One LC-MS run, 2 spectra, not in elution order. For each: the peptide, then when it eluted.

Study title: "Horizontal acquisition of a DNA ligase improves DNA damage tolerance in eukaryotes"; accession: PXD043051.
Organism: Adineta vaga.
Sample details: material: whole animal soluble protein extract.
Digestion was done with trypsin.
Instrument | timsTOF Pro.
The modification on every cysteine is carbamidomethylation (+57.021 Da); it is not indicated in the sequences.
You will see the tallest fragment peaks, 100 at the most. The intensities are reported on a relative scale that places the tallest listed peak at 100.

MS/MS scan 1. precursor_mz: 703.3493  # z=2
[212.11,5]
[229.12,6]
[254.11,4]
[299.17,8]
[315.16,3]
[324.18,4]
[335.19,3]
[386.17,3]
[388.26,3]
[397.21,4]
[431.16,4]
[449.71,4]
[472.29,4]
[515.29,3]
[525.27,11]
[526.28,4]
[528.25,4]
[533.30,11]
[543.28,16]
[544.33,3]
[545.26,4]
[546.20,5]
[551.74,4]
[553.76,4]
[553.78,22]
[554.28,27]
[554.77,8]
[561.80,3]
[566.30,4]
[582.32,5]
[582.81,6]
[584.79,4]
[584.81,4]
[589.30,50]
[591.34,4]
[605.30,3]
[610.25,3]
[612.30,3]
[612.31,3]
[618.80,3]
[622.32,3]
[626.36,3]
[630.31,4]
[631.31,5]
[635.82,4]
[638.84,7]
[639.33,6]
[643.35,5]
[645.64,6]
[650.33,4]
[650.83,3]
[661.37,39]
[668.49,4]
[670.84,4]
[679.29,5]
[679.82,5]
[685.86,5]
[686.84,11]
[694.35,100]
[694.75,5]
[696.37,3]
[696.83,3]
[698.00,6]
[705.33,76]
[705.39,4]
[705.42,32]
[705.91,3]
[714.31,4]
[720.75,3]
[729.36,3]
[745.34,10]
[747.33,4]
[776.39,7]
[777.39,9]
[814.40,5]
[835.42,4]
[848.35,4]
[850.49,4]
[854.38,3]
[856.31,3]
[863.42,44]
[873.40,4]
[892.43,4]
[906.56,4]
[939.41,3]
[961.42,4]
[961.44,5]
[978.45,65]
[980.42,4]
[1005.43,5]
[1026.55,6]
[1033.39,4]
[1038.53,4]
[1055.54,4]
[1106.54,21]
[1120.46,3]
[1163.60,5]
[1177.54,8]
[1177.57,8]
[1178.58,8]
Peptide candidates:
1. EVAKDSN(deam)QSIGTR [0.99]
Peak identities:
- 533.30: y5
- 661.37: y6
- 776.39: y7
- 863.42: y8
- 978.45: y9
- 1106.54: y10
- 553.78: y10++
- 1177.57: y11
- 589.30: y11++
- 638.84: y12++
- 229.12: b2
- 543.28: b5
- 630.31: b6
- 745.34: b7
- 873.40: b8
- 515.29: y5-H2O
- 643.35: y6-H2O
- 961.42: y9-NH3
- 545.26: y10-NH3++
- 525.27: b5-H2O
- 612.30: b6-H2O
- 528.25: b10-H2O++
- 694.35: precursor-H2O++
- 1178.58: y11 M+1
Eluted at 9.8 min

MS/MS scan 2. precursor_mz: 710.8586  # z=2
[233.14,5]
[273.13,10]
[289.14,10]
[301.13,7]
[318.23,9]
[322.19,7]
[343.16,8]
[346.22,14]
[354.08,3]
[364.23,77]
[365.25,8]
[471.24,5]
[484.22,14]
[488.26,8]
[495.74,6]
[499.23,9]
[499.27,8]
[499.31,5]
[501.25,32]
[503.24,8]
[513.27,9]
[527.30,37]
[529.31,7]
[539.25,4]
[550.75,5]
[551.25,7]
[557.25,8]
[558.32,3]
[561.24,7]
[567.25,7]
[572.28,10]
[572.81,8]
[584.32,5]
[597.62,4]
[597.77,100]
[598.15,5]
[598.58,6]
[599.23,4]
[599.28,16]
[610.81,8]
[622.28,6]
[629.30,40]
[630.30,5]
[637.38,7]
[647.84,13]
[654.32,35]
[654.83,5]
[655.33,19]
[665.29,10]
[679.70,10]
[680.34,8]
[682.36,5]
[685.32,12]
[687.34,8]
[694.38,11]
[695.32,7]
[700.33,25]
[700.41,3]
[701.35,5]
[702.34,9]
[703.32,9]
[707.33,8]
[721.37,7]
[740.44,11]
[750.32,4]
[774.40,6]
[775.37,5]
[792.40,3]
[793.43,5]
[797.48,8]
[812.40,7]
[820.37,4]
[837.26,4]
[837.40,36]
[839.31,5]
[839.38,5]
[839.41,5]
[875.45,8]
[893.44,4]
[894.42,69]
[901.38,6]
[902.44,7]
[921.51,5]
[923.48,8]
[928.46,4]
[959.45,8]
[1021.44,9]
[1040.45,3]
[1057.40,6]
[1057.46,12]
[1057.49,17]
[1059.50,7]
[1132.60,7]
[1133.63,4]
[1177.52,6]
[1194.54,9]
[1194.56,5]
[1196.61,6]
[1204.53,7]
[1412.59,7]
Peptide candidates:
1. ILHYGHAGAPNDR [0.99]
Peak identities:
- 501.25: y4
- 572.28: y5
- 629.30: y6
- 700.33: y7
- 837.40: y8
- 894.42: y9
- 1057.49: y10
- 1194.54: y11
- 597.77: y11++
- 654.32: y12++
- 364.23: b3
- 527.30: b4
- 584.32: b5
- 721.37: b6
- 792.40: b7
- 484.22: y4-NH3
- 820.37: y8-NH3
- 1040.45: y10-NH3
- 1177.52: y11-NH3
- 346.22: b3-H2O
- 774.40: b7-H2O
- 702.34: precursor-NH3++
- 273.13: int(HY-CO)
- 301.13: int(HY)
- 471.24: int(LHYG)
Eluted at 10.1 min